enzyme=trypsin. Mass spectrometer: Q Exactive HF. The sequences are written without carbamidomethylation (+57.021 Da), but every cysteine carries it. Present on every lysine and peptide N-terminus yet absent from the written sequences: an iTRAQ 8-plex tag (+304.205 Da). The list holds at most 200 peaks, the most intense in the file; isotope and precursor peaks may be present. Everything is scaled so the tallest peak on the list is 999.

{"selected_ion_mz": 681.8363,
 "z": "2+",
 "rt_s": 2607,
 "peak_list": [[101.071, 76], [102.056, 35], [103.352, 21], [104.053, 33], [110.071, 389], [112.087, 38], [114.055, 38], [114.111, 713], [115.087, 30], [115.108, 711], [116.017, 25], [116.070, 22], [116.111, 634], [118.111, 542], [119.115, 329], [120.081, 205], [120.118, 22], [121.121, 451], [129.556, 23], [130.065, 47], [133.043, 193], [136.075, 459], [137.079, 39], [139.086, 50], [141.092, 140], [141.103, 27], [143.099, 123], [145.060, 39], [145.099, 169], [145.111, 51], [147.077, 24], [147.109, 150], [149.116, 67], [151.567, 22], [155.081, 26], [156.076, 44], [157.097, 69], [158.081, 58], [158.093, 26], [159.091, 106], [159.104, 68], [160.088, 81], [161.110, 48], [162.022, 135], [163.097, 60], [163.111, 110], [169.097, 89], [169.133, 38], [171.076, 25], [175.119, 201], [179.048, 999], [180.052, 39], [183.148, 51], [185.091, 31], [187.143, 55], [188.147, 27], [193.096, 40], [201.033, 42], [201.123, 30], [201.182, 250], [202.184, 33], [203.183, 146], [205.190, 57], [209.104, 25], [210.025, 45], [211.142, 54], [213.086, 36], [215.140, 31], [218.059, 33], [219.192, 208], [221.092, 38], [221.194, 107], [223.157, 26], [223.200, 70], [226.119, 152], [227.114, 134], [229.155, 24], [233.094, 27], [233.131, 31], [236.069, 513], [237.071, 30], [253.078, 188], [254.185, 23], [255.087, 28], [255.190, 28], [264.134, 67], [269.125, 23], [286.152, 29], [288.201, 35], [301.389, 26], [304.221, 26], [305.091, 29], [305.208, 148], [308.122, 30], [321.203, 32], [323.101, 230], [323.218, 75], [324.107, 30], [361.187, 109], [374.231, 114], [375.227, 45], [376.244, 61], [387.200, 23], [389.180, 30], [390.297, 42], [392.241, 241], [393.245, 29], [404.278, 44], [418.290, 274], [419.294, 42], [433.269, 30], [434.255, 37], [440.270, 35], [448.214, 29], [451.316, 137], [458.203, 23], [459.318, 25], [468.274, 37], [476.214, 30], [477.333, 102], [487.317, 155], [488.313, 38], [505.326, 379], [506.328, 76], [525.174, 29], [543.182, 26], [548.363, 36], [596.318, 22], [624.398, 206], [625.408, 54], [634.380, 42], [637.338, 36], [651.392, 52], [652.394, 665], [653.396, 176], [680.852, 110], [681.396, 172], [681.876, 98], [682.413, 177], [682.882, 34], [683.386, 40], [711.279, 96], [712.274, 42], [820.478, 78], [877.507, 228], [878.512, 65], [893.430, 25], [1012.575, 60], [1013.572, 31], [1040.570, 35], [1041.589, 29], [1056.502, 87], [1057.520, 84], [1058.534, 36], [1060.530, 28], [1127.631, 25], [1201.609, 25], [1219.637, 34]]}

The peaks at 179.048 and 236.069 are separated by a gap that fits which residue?
The gap equals 57.021 and corresponds to glycine (G), which has a residue mass of 57.021.

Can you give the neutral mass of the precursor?
The calculation (m/z − 1.00728) × 2 returns 1361.658 Da.

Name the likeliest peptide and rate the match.
1. SLFPAGYSGC | 0.99

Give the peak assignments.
{"114.11": "tag reporter", "115.11": "tag reporter", "116.11": "tag reporter", "118.11": "tag reporter", "119.12": "tag reporter", "120.12": "tag reporter", "121.12": "tag reporter", "133.04": "Imm-C(cam)", "136.08": "Imm-Y", "137.08": "Imm-Y iso1", "141.10": "int PA-CO", "145.06": "int SG", "169.10": "int PA", "179.05": "y1", "180.05": "y1 iso1", "193.10": "int GY-CO", "218.06": "y2-H2O", "221.09": "int GY", "226.12": "int PAG", "236.07": "y2", "237.07": "y2 iso1", "305.09": "y3-H2O", "308.12": "int GYS", "323.10": "y3", "324.11": "y3 iso1", "389.18": "int PAGY", "392.24": "b1", "393.25": "b1 iso1", "476.21": "int PAGYS", "477.33": "a2", "487.32": "b2-H2O", "505.33": "b2", "506.33": "b2 iso1", "525.17": "y5-H2O", "543.18": "y5", "624.40": "a3", "634.38": "b3-H2O", "652.39": "b3", "653.40": "b3 iso1", "711.28": "y7", "820.48": "b5", "877.51": "b6", "878.51": "b6 iso1", "1012.58": "a7", "1013.57": "a7 iso1", "1040.57": "b7"}

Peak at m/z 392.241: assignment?
m/z 392.241 is assigned as b1, that is, the first residue (S), charge 1+.

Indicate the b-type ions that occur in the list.
b1, b2, b3, b5, b6 and b7.